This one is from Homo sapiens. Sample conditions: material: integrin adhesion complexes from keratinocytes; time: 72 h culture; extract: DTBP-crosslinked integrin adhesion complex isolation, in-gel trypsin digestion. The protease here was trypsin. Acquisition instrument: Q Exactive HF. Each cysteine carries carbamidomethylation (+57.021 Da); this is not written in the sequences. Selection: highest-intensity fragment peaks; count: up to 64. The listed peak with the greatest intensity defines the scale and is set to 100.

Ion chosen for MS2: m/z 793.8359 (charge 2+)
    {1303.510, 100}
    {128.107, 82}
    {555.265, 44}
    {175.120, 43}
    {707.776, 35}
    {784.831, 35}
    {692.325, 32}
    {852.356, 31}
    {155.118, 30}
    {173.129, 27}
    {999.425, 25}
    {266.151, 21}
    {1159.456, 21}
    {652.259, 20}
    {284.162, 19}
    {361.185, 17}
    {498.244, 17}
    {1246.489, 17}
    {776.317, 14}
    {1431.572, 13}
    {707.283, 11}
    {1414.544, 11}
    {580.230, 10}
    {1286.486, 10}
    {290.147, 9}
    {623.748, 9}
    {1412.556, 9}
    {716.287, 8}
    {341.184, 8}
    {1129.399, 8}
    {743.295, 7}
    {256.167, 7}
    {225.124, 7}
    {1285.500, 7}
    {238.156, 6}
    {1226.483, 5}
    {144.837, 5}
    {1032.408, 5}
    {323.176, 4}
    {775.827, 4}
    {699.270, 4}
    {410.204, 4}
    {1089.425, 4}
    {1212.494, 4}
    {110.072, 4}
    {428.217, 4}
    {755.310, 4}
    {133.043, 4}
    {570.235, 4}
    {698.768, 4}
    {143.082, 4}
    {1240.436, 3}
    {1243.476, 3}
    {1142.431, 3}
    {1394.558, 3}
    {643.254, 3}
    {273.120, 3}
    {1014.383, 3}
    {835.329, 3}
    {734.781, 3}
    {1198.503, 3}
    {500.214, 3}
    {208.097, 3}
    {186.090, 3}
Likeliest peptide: [Acetyl]-LQGSCFCHGHADR
Conf.: probable
Not ruled out: none in contention
Formula: C64H95N23O21S2; Calculated monoisotopic mass: 1585.6514 Da; Precursor mass error: +3.7 ppm; Intensity explained: 83%; Bond coverage: 12 of 12; Source protein: Laminin subunit beta-3 (LAMB3, Q13751); Location: 246-258; Organism: Homo sapiens; Stretches of unproven order: none
Fragment matches:
    {1303.510, 100} <y11>
    {128.107, 82} <a1>
    {555.265, 44} <y5>
    {175.120, 43} <y1>
    {707.776, 35} <y12-17^2+>
    {784.831, 35} <p-18^2+>
    {692.325, 32} <y6>
    {852.356, 31} <y7>
    {155.118, 30} <none>
    {173.129, 27} <none>
    {999.425, 25} <y8>
    {266.151, 21} <b2-18>
    {1159.456, 21} <y9>
    {652.259, 20} <y11^2+>
    {284.162, 19} <b2>
    {361.185, 17} <y3>
    {498.244, 17} <y4>
    {1246.489, 17} <y10>
    {776.317, 14} <none>
    {1431.572, 13} <y12>
    {707.283, 11} <y12-18^2+>
    {1414.544, 11} <y12-17>
    {580.230, 10} <y9^2+>
    {1286.486, 10} <y11-17>
    {290.147, 9} <y2>
    {623.748, 9} <y10^2+>
    {1412.556, 9} <b12>
    {716.287, 8} <y12^2+>
    {341.184, 8} <b3>
    {1129.399, 8} <none>
    {743.295, 7} <none>
    {256.167, 7} <a2>
    {225.124, 7} <none>
    {1285.500, 7} <y11-18>
    {238.156, 6} <none>
    {1226.483, 5} <b10>
    {144.837, 5} <none>
    {1032.408, 5} <b8>
    {323.176, 4} <b3-18>
    {775.827, 4} <none>
    {699.270, 4} <none>
    {410.204, 4} <b4-18>
    {1089.425, 4} <b9>
    {1212.494, 4} <none>
    {110.072, 4} <Imm-H>
    {428.217, 4} <b4>
    {755.310, 4} <none>
    {133.043, 4} <Imm-C(cam)>
    {570.235, 4} <b5-18>
    {698.768, 4} <none>
    {143.082, 4} <none>
    {1240.436, 3} <none>
    {1243.476, 3} <none>
    {1142.431, 3} <y9-17>
    {1394.558, 3} <none>
    {643.254, 3} <y11-18^2+>
    {273.120, 3} <y2-17>
    {1014.383, 3} <none>
    {835.329, 3} <y7-17>
    {734.781, 3} <none>
    {1198.503, 3} <none>
    {500.214, 3} <y8^2+>
    {208.097, 3} <none>
    {186.090, 3} <internal QG>